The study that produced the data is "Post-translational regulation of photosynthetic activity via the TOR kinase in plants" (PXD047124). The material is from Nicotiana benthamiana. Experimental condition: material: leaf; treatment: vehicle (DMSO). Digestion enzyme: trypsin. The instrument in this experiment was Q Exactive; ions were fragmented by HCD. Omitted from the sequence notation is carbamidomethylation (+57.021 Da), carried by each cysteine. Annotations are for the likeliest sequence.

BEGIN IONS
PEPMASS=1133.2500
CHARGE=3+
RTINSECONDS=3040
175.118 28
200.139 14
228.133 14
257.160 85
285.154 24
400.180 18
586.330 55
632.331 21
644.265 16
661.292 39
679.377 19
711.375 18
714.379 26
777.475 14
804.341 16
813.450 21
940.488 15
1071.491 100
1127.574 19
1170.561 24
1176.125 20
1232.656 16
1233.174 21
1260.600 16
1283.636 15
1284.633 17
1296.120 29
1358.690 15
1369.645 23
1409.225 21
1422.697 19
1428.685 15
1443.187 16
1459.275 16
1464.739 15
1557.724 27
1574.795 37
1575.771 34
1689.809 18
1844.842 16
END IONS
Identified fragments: 175.118 [y1], 257.160 [y2-17], 777.475 [y14^2], 1127.574 [precursor-17^3], 1233.174 [y22^2], 1284.633 [b23-17^2], 1459.275 [y26^2], 1844.842 [b16]
Rank 1: GFFEVTHDITHLTCADFLRAPGVQ(deam)TPVIVR
Confidence: 0.45
Observed mass: 3396.728 Da